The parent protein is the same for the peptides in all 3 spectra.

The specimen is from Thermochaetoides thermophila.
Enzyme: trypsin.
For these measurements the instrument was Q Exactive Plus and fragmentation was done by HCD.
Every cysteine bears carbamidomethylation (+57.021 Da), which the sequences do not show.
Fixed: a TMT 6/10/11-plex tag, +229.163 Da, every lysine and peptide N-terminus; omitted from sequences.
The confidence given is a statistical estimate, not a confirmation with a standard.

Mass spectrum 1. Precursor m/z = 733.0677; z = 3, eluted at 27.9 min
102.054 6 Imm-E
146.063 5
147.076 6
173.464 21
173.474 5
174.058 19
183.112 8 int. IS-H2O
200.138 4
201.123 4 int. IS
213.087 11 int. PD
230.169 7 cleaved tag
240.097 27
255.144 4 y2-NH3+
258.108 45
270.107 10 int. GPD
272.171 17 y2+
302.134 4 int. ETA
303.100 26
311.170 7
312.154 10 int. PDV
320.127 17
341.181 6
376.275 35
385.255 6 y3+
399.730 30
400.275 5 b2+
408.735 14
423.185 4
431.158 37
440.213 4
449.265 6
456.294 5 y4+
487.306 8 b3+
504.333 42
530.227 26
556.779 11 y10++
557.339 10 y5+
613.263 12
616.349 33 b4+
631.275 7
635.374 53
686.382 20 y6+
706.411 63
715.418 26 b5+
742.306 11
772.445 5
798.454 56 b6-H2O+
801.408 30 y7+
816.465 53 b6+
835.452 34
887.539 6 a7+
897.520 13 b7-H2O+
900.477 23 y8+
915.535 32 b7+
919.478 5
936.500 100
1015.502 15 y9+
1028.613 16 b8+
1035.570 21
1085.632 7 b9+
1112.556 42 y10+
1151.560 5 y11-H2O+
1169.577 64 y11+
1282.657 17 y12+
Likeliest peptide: GISEVTVLGPDVDETALPR
Confidence: 99%
Close rivals: -

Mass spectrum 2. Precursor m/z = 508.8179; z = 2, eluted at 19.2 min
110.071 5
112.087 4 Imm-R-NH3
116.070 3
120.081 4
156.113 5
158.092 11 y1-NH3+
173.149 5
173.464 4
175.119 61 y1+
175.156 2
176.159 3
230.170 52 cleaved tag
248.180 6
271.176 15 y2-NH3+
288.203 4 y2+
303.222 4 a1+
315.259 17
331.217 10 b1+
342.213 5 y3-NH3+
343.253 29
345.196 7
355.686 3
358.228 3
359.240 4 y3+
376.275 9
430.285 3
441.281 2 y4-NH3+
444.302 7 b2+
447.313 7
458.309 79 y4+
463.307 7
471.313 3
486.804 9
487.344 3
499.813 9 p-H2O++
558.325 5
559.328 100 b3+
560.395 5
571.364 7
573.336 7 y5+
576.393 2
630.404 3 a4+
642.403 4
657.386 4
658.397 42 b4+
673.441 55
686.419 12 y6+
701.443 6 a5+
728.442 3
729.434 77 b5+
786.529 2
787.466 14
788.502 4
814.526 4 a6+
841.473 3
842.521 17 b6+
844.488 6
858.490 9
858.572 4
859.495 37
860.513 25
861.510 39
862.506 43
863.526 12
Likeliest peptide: TLDVALR
Confidence: 99%
Close rivals: -

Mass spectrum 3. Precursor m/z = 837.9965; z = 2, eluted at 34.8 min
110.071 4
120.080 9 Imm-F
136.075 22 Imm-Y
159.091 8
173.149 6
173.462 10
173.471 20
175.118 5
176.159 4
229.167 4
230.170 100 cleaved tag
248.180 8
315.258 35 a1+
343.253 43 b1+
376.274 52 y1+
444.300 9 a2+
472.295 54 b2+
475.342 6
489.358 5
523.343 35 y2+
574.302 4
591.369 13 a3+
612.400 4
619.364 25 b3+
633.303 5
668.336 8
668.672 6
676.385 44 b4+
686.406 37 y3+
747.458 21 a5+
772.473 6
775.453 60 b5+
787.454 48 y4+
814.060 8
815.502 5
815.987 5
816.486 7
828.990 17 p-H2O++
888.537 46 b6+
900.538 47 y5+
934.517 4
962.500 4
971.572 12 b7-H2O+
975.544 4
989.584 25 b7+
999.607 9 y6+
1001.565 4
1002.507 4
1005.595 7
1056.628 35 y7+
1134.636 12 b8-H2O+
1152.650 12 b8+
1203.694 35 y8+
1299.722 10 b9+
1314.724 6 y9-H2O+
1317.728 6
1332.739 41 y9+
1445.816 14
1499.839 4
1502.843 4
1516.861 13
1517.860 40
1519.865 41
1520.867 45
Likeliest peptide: IEFGVLTYFK
Confidence: 99%
Close rivals: -

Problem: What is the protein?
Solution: Valine--tRNA ligase, mitochondrial (CTHT_0011860, G0S102, Chaetomium thermophilum).

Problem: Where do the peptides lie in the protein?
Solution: IEFGVLTYFK (280-289), TLDVALR (816-822), GISEVTVLGPDVDETALPR (923-941).

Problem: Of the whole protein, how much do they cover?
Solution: The peptides cover 36 of the 1037 residues, i.e. 3%.